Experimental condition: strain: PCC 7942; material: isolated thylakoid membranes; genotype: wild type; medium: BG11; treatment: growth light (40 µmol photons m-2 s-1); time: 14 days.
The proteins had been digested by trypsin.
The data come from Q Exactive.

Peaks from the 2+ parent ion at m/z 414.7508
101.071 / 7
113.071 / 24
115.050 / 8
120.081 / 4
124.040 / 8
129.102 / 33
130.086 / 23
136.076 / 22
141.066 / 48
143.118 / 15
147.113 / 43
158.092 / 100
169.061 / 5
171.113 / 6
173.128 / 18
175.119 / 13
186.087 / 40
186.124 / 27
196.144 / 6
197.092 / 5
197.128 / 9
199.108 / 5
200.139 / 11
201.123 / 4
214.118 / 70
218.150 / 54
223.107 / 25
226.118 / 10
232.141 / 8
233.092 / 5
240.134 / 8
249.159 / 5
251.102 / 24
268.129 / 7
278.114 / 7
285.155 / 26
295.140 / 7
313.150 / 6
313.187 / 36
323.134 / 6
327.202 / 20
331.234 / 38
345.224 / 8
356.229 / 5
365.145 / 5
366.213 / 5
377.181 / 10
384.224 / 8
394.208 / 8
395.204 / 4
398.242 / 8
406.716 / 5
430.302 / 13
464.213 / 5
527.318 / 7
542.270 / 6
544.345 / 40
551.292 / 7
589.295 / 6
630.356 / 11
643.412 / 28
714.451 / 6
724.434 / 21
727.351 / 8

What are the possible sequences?
NAVNVLAK (prob. 0.99)

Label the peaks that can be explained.
  129.102 y1-H2O
  130.086 y1-NH3
  143.118 int(AV-CO)
  147.113 y1
  158.092 a2
  169.061 b2-NH3
  171.113 int(AV)
  186.087 b2
  186.124 int(VN-CO)
  200.139 y2-H2O
  201.123 y2-NH3
  214.118 int(VN)
  218.150 y2
  268.129 b3-NH3
  285.155 b3
  313.187 int(VNV)
  327.202 int(NVL)
  331.234 y3
  384.224 int(AVNV)
  398.242 int(NVLA)
  430.302 y4
  527.318 y5-NH3
  544.345 y5
  643.412 y6
  714.451 y7

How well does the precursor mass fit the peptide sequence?
The m/z should be 414.7505 in theory, so the error is +0.7 ppm.

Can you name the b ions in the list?
b2 and b3.